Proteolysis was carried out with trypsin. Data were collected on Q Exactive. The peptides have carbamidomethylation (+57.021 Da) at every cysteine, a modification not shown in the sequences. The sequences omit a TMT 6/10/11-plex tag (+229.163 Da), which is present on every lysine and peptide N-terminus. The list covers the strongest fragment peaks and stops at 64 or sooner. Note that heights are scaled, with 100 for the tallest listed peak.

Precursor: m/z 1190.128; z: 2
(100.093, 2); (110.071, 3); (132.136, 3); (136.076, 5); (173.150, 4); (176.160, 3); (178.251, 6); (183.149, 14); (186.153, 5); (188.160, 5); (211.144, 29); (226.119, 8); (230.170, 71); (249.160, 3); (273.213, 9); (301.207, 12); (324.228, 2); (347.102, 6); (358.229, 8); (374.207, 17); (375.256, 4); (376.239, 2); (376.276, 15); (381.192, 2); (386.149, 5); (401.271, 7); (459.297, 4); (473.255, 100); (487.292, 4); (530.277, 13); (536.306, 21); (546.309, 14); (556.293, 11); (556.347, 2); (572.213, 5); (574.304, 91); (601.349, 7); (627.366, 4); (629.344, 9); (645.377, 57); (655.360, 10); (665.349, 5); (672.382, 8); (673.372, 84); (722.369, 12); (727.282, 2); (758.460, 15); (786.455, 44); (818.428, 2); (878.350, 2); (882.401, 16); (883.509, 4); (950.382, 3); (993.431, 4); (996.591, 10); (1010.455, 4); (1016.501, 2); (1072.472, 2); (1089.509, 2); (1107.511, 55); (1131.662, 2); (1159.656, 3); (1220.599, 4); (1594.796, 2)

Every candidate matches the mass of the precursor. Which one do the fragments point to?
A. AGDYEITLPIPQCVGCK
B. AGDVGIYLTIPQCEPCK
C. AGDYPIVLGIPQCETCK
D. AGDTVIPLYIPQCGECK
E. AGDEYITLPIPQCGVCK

Option D.

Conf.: 0.99
Fragment ions: 473.26 b3, 574.30 b4, 673.37 b5, 230.17 tag ion, 645.38 a5, 1107.51 y7, 786.46 b6, 211.14 int IP, 536.31 y2, 374.21 int PLY, 882.40 y5, 758.46 a6, 376.28 y1, 546.31 a4, 183.15 int IP-CO, 722.37 y4, 301.21 b1, 556.29 b4-H2O, 655.36 b5-H2O, 996.59 b8, 273.21 a1, 226.12 int PQ, 358.23 b2, 347.10 int CGE, 665.35 y3, 572.21 int PQCGE, 136.08 immonium Y, 386.15 int PQC, 1220.60 y8, 883.51 b7, 487.29 int IPLY, 993.43 y6-NH3, 1010.46 y6, 1159.66 b9, 1089.51 y7-H2O, 324.23 int IPL, 1131.66 a9